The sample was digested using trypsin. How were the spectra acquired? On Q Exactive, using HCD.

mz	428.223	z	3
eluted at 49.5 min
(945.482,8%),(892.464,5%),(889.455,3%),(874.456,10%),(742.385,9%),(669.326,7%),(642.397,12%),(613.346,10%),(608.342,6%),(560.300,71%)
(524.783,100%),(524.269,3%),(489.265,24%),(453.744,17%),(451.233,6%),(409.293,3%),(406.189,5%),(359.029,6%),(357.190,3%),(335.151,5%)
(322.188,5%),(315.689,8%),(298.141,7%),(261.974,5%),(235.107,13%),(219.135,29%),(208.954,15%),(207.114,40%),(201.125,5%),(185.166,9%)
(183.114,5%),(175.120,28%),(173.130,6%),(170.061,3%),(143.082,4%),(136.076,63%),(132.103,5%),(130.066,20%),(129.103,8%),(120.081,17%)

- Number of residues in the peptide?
  A total of 11 residues.

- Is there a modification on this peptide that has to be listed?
  No, none.

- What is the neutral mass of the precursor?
  Multiplying (m/z − 1.00728) by 3 gives a neutral mass of 1281.647 Da.

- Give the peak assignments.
  175.120  y1 +R
315.689  y5^2+
453.744  y7^2+ +FE
489.265  y8^2+ +A
524.783  y9^2+ +A
560.300  y10^2+ +A
235.107  b2 +YA
613.346  y5-NH3
742.385  y6-NH3
889.455  y7-NH3
207.114  a2
143.082  AA internal
120.081  imm. F
136.076  imm. Y

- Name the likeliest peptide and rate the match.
  YAAAFEALRDR
Confidence: very strong, 99%